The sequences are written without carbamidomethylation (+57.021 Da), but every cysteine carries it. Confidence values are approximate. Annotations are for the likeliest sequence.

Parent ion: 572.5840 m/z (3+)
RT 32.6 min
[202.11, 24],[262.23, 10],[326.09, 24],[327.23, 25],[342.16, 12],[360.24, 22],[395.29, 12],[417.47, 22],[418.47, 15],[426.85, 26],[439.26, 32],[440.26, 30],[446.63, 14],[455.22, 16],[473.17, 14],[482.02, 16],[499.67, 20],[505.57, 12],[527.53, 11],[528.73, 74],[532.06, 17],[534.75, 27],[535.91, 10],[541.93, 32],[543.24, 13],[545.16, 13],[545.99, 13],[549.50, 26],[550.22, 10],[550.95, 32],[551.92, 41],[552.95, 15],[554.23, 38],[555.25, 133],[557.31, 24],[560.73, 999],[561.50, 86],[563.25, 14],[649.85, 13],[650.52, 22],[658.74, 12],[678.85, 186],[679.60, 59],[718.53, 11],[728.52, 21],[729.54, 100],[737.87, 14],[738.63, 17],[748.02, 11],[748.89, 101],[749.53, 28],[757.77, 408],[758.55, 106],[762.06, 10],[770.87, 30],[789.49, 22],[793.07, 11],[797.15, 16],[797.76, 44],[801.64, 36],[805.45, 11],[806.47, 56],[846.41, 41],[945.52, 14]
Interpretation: unknown

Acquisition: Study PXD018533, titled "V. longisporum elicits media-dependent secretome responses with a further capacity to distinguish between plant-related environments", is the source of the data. The origin of the sample is Verticillium longisporum. Recorded for this sample: strain: Vl43; material: culture supernatant (exoproteome); medium: simulated xylem medium; time: 4 days in test medium after 4 days pre-culture. Protein digestion was performed with trypsin. Mass spectrometer LTQ Orbitrap Velos, fragmentation CID. The fragment scans are low resolution (about ±0.5 m/z).